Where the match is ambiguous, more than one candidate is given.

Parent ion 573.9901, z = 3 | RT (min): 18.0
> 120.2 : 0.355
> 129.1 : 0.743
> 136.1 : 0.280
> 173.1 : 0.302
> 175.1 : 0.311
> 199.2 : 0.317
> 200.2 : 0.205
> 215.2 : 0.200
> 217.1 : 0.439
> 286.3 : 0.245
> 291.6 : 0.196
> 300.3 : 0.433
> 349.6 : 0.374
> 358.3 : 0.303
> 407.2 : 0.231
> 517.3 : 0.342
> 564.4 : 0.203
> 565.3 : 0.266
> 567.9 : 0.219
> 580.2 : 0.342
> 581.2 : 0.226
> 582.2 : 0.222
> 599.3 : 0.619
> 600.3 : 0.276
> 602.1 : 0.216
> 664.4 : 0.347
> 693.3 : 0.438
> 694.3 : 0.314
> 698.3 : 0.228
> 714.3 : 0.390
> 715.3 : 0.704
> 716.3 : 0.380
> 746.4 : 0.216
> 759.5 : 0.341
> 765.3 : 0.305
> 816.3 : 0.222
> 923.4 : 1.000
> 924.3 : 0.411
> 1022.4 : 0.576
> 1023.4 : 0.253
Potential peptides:
#1 KFVSHVVGTTFQTIR (99%)
Mods: none
Chemical formula: C79H126N22O21
Precursor mass error: +1.0 ppm
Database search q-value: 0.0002
Source protein: Eukaryotic translation initiation factor 3 subunit K (eIF3k, Q9W2D9)
Location: 144-158
Protein's organism: Drosophila melanogaster
Peak annotations: 175.1 y1, 517.3 y4, 664.4 y5, 765.3 y6, 923.4 y8, 1022.4 y9, 599.3 b5, 300.3 b5(2+), 698.3 b6, 349.6 b6(2+), 602.1 b11(2+), 567.9 precursor-H2O(3+), 120.2 Imm-F, 600.3 b5 13C, 924.3 y8 13C, 1023.4 y9 13C

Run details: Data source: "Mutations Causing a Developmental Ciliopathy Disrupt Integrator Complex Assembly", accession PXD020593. Species in the dataset: Drosophila melanogaster and Homo sapiens. Sample conditions: strain: S2. Proteins were proteolysed with trypsin. Mass spectrometer: Orbitrap Fusion. Fragment m/z values are accurate only to about 0.5.